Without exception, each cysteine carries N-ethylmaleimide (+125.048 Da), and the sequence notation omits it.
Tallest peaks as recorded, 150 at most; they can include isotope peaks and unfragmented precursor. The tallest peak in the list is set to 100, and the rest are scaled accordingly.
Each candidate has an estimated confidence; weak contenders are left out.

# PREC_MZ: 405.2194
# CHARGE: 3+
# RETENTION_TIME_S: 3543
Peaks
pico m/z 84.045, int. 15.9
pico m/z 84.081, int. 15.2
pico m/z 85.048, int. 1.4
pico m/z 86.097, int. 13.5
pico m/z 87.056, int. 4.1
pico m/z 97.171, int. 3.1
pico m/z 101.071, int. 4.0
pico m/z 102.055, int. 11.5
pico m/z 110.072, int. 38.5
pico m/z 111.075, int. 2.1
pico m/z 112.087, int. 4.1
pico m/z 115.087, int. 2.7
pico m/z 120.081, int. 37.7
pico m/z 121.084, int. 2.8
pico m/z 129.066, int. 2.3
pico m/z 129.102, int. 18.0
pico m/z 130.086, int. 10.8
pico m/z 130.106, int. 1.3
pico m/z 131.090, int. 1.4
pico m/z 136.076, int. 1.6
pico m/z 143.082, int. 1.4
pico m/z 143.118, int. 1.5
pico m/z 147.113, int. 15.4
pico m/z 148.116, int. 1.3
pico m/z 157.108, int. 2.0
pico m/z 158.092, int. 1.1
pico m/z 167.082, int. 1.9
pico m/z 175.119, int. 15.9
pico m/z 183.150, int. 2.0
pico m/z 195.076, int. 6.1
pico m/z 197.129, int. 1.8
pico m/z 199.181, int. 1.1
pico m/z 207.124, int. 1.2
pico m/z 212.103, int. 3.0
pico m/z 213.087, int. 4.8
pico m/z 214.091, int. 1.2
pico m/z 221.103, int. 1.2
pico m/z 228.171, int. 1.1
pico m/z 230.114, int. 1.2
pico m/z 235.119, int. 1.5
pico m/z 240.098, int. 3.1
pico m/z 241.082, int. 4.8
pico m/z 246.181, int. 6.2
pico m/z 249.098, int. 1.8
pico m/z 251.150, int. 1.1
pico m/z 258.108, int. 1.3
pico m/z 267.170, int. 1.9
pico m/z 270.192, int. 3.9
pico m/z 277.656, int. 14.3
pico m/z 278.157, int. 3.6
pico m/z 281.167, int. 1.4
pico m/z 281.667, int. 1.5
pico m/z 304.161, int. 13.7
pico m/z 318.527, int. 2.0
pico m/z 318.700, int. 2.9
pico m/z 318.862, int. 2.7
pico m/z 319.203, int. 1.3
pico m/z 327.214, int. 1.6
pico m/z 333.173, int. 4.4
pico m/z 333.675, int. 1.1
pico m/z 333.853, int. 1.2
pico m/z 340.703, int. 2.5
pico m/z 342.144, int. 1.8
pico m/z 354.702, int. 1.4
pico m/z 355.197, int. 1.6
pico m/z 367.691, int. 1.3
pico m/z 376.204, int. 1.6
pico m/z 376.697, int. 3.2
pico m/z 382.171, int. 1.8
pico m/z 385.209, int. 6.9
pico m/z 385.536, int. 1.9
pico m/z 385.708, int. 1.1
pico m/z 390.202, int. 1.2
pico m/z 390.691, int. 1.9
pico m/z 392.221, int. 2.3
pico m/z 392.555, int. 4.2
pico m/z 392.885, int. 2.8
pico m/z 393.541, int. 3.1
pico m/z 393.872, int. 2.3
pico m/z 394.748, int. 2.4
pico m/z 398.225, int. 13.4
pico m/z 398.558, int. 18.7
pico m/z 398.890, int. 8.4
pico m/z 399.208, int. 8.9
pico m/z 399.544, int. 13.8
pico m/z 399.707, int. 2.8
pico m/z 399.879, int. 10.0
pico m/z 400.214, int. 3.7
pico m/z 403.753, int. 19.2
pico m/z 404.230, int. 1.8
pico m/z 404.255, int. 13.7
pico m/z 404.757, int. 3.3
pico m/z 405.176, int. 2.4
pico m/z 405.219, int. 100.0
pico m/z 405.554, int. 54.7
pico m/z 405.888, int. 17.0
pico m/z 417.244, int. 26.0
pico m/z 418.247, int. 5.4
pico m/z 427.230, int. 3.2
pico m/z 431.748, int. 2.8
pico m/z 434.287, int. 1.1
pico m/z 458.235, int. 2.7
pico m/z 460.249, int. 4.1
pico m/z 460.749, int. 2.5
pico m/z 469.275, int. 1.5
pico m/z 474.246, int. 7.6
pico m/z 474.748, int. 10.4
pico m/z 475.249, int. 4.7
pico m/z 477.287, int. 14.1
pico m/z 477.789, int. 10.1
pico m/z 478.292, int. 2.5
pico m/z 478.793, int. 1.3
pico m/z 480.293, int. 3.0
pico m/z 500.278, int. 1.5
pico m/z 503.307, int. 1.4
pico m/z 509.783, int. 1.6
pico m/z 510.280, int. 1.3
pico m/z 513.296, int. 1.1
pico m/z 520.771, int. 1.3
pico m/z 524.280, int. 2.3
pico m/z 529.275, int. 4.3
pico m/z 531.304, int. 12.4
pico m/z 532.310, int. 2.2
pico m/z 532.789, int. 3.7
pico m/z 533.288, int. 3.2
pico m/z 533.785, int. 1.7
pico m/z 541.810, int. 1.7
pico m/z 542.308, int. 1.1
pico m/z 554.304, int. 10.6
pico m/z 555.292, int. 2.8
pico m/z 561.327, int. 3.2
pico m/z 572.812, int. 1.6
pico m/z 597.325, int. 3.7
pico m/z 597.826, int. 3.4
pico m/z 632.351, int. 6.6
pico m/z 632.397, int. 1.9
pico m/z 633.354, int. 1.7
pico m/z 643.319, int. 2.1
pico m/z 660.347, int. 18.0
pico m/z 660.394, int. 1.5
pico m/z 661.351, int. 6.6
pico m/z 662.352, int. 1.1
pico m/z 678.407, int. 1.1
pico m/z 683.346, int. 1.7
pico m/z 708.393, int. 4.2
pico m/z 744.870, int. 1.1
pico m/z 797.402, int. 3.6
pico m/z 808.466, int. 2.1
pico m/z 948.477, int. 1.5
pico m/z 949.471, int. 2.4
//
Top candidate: RLFNEHIER
Estimated confidence: firm, 99%
Precursor error: +0.0 ppm
Share of listed intensity explained: 57%
Bond coverage: 7 of 8
From protein: Derlin (Der-2, Q9VEU2)
Neutral mass: 1212.636 Da
Residues the ladder does not order: F3-N4
Fragment assignments: 84.05 (immonium E-H2O); 85.05 (immonium E-H2O 13C); 86.10 (immonium L/I); 87.06 (immonium N); 102.06 (immonium E); 110.07 (immonium H); 111.08 (immonium H 13C); 112.09 (immonium R-NH3); 120.08 (immonium F); 121.08 (immonium F 13C); 157.11 (y1-H2O+); 158.09 (y1-NH3+); 175.12 (y1+); 251.15 (int HI); 270.19 (b2+); 277.66 (y4++); 278.16 (y4++ 13C); 304.16 (y2+); 333.17 (y5-H2O++); 333.68 (y5-H2O++ 13C); 390.20 (b6-H2O++); 390.69 (b6-NH3++); 399.21 (b6++); 399.54 (p-NH3+++); 399.71 (b6++ 13C); 399.88 (p-NH3+++ 13C); 400.21 (p-NH3+++ 13C2); 405.22 (p+++); 405.55 (p+++ 13C); 405.89 (p+++ 13C2); 417.24 (y3+); 418.25 (y3+ 13C); 503.31 (a4+); 513.30 (b4-H2O+); 529.28 (y8++); 531.30 (b4+); 532.31 (b4+ 13C); 554.30 (y4+); 632.35 (a5+); 633.35 (a5+ 13C); 643.32 (b5-NH3+); 660.35 (b5+); 661.35 (b5+ 13C); 662.35 (b5+ 13C2); 683.35 (y5+); 797.40 (b6+)

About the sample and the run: The sample under study is from Drosophila melanogaster. Recorded for this sample: strain: S2R+; material: cells; genotype: control knockdown (lacZ dsRNA). Proteins were cut into peptides with trypsin. Instrument: Q Exactive Plus, HCD.